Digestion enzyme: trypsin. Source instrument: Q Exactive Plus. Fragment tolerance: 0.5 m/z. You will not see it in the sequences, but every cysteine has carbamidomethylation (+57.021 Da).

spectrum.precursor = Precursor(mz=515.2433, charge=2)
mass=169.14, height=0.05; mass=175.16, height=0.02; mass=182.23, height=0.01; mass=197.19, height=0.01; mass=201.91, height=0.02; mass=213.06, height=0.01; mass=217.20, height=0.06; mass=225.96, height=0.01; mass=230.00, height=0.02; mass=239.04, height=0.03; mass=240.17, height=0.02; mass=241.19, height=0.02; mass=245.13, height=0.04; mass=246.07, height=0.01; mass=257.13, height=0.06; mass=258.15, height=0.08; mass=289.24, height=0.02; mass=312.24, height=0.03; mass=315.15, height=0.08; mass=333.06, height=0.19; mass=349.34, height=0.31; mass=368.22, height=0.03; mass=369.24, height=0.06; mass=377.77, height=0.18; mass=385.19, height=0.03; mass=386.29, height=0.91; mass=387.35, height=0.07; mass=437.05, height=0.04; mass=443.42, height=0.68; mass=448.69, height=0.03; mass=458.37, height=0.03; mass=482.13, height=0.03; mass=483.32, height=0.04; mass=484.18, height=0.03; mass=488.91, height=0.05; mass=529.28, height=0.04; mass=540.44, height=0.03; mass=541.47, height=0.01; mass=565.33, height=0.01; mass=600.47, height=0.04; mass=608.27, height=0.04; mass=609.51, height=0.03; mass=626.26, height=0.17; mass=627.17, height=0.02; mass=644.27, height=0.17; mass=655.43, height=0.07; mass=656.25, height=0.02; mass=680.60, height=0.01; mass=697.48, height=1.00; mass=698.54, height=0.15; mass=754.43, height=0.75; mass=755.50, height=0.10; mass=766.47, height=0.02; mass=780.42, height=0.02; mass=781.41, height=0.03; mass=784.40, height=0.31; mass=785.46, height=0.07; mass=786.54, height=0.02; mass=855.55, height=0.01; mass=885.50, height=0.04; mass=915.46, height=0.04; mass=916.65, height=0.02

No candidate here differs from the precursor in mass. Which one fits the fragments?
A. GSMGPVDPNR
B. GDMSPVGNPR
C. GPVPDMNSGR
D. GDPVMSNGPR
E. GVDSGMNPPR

Answer: A

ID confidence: 99%
Fragment matches: 175.16 is y1 | 289.24 is y2 | 386.29 is y3 | 600.47 is y5 | 697.48 is y6 | 349.34 is y6^2 | 754.43 is y7 | 377.77 is y7^2 | 885.50 is y8 | 443.42 is y8^2 | 333.06 is b4 | 529.28 is b6 | 644.27 is b7 | 368.22 is y3-H2O | 369.24 is y3-NH3 | 483.32 is y4-H2O | 258.15 is b3-H2O | 315.15 is b4-H2O | 626.26 is b7-H2O | 387.35 is y3 isotope | 627.17 is b7-H2O isotope | 698.54 is y6 isotope | 755.50 is y7 isotope